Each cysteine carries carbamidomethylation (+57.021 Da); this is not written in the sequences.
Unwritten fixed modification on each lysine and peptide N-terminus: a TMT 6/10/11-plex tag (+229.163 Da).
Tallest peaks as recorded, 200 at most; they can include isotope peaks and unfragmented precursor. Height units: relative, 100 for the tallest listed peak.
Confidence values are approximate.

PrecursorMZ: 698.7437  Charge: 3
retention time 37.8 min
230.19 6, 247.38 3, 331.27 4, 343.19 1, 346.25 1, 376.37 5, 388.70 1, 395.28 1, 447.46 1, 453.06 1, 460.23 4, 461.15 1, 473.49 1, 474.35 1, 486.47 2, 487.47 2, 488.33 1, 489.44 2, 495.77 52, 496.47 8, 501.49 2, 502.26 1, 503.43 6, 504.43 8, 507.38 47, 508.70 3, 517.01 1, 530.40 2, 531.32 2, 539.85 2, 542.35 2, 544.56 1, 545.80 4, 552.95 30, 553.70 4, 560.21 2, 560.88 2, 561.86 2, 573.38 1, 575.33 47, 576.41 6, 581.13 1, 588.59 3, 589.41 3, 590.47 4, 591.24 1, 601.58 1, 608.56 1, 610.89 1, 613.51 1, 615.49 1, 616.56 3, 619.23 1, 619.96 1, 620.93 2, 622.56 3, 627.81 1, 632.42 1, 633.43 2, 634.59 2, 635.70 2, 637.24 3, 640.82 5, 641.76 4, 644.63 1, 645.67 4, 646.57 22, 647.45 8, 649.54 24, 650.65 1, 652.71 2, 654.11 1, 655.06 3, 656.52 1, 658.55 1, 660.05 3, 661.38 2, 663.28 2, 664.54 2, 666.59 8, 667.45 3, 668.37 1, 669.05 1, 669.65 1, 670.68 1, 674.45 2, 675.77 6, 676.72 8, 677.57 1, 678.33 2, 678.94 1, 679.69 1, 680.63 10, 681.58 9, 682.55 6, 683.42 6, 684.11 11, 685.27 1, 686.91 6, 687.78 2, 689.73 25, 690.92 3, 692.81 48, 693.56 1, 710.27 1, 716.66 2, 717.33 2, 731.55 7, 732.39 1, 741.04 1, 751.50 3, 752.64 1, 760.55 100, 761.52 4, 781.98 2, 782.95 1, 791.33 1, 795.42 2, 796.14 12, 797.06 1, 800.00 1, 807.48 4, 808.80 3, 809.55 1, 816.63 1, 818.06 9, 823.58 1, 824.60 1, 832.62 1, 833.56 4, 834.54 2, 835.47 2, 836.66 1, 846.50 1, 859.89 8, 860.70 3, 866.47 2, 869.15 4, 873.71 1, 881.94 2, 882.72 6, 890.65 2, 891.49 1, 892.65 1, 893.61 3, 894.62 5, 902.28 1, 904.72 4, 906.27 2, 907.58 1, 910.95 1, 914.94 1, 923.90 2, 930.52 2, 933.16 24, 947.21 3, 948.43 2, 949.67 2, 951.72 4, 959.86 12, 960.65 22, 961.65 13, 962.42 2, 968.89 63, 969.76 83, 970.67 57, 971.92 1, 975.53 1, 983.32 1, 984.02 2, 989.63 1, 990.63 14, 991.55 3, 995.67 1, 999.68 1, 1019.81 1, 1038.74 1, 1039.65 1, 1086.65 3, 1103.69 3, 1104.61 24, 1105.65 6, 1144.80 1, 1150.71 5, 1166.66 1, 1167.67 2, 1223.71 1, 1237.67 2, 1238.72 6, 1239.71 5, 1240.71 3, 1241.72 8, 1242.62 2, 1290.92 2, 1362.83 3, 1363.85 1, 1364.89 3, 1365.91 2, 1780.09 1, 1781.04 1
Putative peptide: TEN[+0.9840]GKDKEQK
Confidence: very high, 99%
Modifications: deamidation on N3
Calculated monoisotopic mass: 2093.2140 Da
Mass error: -2.2 ppm
Precursor neutral mass: 2093.209 Da
Order not fixed by the main ion series: G4-D6
Explained peaks: 376.37 [y1], 504.43 [y2], 633.43 [y3], 990.63 [y4], 760.55 [y7++], 507.38 [y7+++], 818.06 [y8++], 882.72 [y9++], 331.27 [b1], 460.23 [b2], 575.33 [b3], 1104.61 [b6], 552.95 [b6++], 731.55 [b7++], 796.14 [b8++], 1086.65 [b6-H2O], 495.77 [b5++ or y4++], 692.81 [precursor-H2O+++], 461.15 [b2 iso1], 576.41 [b3 iso1], 991.55 [y4 iso1]

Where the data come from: Origin (species): Homo sapiens. The digesting enzyme was trypsin. Data were collected with CID fragmentation on Orbitrap Fusion Lumos. The fragment scans are low resolution (about ±0.5 m/z).